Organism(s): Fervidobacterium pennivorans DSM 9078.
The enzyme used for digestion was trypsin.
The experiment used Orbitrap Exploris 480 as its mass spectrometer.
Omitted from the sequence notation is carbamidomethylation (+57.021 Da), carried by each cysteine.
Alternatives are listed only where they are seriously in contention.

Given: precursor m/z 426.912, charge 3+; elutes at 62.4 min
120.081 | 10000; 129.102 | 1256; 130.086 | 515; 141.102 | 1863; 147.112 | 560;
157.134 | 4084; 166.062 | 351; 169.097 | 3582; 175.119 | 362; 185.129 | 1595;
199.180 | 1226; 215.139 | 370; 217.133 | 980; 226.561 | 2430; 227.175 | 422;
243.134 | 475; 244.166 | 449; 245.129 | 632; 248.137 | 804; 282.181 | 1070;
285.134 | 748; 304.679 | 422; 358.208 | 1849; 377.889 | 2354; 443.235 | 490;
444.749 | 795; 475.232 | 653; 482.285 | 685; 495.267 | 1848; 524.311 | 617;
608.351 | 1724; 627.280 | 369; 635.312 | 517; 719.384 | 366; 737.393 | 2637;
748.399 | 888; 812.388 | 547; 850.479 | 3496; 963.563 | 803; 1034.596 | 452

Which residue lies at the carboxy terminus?
The residue is lysine (K).

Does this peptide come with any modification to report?
No modifications to list.

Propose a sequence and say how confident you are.
FPAILEIHGGPK
Certainty: confident, 99%

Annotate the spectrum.
147.112  y1 +K
244.166  y2 +P
358.208  y4 +GG
495.267  y5 +H
248.137  y5^2+
608.351  y6 +I
304.679  y6^2+
737.393  y7 +E
850.479  y8 +L
963.563  y9 +I
482.285  y9^2+
1034.596  y10 +A
377.889  y11^3+ +P
245.129  b2 +FP
129.102  y1-H2O
130.086  y1-NH3
719.384  y7-H2O
217.133  a2
141.102  int. PA-CO
157.134  int. AI-CO
169.097  int. PA
185.129  int. AI
199.180  int. IL-CO
215.139  int. LE-CO
227.175  int. IL
243.134  int. LE
282.181  int. PAI
524.311  int. PAILE
120.081  imm(F)